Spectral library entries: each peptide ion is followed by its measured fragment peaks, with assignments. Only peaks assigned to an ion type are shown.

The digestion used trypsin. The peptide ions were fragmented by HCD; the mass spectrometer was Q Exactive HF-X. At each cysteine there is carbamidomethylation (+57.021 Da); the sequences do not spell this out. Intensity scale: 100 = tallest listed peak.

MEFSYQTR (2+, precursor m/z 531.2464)
101.073 4 immonium Q
102.057 11 immonium E
104.055 100 immonium M
120.082 10 immonium F
136.078 4 immonium Y
158.094 4 y1-NH3+
175.121 28 y1+
233.098 36 a2+
243.083 5 b2-H2O+
261.093 38 b2+
276.171 3 y2+
404.230 4 y3+
567.297 12 y4+
654.328 23 y5+
930.442 14 y7+
Est. probability: 99%

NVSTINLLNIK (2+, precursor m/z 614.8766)
129.104 10 y1-H2O+
130.088 3 y1-NH3+
147.115 7 y1+
186.126 100 a2+
197.095 3 b2-NH3+
199.183 20 internal LL-CO
200.141 2 internal IN-CO
214.122 32 b2+
227.178 6 internal LL
228.138 5 internal IN
260.201 3 y2+
283.144 3 b3-H2O+
301.155 6 b3+
357.221 3 y3-NH3+
374.245 12 y3+
384.192 4 b4-H2O+
416.220 2 internal STIN
455.265 2 internal NLLN
487.331 8 y4+
600.416 4 y5+
714.464 13 y6+
827.549 7 y7+
928.597 9 y8+
997.611 2 y9-H2O+
998.604 2 y9-NH3+
1015.629 46 y9+
Est. probability: 99%